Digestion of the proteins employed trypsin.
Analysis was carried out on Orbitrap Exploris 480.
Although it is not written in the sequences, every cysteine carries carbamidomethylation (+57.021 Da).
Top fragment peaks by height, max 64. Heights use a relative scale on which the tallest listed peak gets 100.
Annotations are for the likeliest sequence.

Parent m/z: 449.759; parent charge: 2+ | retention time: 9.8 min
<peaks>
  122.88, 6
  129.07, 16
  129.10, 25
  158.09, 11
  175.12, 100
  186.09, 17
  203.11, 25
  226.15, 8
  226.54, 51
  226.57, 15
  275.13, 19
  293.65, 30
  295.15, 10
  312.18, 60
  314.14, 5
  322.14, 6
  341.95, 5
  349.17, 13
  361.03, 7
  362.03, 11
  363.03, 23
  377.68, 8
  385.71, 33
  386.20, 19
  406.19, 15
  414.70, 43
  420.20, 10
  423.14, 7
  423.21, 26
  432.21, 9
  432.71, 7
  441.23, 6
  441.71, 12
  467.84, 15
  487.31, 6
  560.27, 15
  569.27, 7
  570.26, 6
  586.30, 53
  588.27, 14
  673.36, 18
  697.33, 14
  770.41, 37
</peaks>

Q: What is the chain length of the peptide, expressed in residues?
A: 8 amino acid residues.

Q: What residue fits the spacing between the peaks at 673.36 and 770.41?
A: The interval measures 97.05 and matches proline (P), residue mass 97.05.

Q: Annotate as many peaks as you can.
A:
158.09: y1-NH3
175.12: y1
226.15: b2
385.71: y7²⁺
673.36: y6
770.41: y7

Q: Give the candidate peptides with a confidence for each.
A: KPGESKPR
Certainty: 0.95

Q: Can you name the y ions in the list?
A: y1, y6 and y7.

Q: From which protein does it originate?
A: Septin (DAEQUDRAFT_751658, A0A165NYD4, Daedalea quercina), residues 303 to 310; it is shared, with other genes numbering 1.